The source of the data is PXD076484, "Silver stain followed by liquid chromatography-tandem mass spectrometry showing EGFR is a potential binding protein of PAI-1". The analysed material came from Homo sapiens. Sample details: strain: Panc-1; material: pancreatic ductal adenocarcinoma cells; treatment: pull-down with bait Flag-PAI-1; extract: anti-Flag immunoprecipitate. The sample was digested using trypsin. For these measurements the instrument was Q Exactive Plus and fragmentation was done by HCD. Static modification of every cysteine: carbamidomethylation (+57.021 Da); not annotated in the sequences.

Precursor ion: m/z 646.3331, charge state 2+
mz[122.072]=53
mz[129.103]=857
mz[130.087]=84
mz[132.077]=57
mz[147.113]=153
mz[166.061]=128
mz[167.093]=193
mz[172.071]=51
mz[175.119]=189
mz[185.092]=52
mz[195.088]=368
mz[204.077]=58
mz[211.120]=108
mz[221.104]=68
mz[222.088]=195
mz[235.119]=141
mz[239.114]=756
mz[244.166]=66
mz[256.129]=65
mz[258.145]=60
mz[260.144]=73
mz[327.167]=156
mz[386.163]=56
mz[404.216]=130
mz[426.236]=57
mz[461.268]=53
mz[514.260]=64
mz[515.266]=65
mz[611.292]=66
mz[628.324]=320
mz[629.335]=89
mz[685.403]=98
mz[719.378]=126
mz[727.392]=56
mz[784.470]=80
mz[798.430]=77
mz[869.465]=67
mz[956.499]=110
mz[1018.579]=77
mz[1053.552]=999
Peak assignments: 175.119 (y1), 185.092 (PS internal), 211.120 (a2), 221.104 (b2-H2O), 235.119 (HP internal), 239.114 (b2), 256.129 (PSA internal), 327.167 (PSAA internal), 426.236 (PSAAV internal), 611.292 (y5-NH3), 628.324 (y5), 727.392 (y6), 798.430 (y7), 869.465 (y8), 956.499 (y9), 1053.552 (y10)
Ranking:
1. THPSAAVPVCPR (99%)
Modified residues: only the fixed ones; Molecular formula: C55H90N18O16S; Theoretical neutral mass: 1290.6503 Da; Precursor mass error: +1.0 ppm; Explained intensity: 50%; Cleavages seen: 7 of 11; From protein: MAP7 domain-containing protein 1 (MAP7D1, Q3KQU3); Residues: 352-363; Neutral mass: 1290.652 Da; Order not shown by the fragments: T1-H2, P8-P11